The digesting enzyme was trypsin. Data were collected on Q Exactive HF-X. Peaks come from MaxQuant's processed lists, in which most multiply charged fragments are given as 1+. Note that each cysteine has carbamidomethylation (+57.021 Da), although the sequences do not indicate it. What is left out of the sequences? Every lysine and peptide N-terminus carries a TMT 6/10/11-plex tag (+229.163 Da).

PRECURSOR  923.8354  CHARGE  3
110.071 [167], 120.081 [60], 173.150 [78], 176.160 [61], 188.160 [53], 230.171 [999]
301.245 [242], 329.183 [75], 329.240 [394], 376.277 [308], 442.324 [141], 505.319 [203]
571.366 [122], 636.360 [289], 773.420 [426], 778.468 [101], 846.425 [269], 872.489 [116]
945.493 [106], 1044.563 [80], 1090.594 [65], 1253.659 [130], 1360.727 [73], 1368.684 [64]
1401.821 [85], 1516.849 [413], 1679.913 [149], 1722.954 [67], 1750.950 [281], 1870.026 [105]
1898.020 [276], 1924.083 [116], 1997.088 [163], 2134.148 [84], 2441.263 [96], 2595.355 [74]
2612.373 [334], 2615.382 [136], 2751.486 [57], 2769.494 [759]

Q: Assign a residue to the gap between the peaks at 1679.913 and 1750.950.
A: That is a gap of 71.037, so it matches alanine (A) (residue mass 71.037).

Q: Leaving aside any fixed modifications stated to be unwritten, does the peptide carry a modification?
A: Nope.

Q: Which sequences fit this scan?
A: VIECDVVKDYAFVHMEK
Probability correct: 99%
Not ruled out: none

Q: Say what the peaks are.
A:
* 110.071 = imm. H
* 120.081 = imm. F
* 230.171 = whole tag
* 301.245 = a(1)
* 329.240 = b(1)
* 376.277 = y(1)
* 442.324 = b(2)
* 505.319 = y(2)
* 571.366 = b(3)
* 636.360 = y(3)
* 773.420 = y(4)
* 846.425 = b(5)
* 872.489 = y(5)
* 945.493 = b(6)
* 1044.563 = b(7)
* 1090.594 = y(7)
* 1253.659 = y(8)
* 1368.684 = y(9)
* 1401.821 = b(8)
* 1516.849 = b(9)
* 1679.913 = b(10)
* 1722.954 = a(11)
* 1750.950 = b(11)
* 1870.026 = a(12)
* 1898.020 = b(12)
* 1924.083 = y(12)
* 1997.088 = b(13)
* 2134.148 = b(14)
* 2441.263 = y(16)
* 2769.494 = parent

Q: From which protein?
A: RNA-binding protein 14 (RBM14, Q96PK6), residues 105 to 121.

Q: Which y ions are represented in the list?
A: y1, y2, y3, y4, y5, y7, y8, y9, y12 and y16.

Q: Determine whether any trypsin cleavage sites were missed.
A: 1, C-terminal to K8.

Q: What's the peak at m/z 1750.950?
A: Peak m/z 1750.950 -> b(11): the first 11 residues (VIECDVVKDYA), charge 1+.